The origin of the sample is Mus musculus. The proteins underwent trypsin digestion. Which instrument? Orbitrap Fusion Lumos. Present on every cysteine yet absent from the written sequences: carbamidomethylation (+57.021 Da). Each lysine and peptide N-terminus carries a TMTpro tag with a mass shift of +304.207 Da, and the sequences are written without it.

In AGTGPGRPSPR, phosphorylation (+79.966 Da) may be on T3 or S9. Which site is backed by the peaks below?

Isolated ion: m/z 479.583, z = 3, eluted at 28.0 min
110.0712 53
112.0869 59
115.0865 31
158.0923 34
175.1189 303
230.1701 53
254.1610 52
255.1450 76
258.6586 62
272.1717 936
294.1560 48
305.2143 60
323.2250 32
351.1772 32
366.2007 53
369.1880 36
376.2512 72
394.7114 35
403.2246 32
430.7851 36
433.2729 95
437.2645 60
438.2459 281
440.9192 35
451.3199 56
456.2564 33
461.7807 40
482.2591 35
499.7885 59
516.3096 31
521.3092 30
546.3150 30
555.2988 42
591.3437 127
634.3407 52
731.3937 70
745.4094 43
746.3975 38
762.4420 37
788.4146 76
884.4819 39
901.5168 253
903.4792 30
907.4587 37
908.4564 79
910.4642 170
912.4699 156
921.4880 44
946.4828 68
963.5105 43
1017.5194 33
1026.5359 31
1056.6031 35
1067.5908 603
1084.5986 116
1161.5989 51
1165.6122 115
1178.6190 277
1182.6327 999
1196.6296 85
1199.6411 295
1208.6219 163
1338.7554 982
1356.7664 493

S9 is the modified position, so the peptide reads AGTGPGRPS(ph)PR. Compatible with b8++ at 499.7885, b4+ at 591.3437 and b7+ at 901.5168: S9. Not compatible: T3.

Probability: 0.99
Peak annotations: 272.1717: y2+, 1067.5908: b9-H3PO4+, 175.1189: y1+, 438.2459: y4-H3PO4+, 901.5168: b7+, 591.3437: b4+, 433.2729: b2+, 255.1450: y2-NH3+, 376.2512: b1+, 305.2143: intact tag, 112.0869: imm. R-NH3, 499.7885: b8++, 254.1610: y2-H2O+, 745.4094: b6+, 963.5105: y10-H3PO4+, 884.4819: b7-NH3+, 482.2591: y10-H3PO4++, 158.0923: y1-NH3+, 403.2246: y8-H3PO4++, 516.3096: b3-H2O+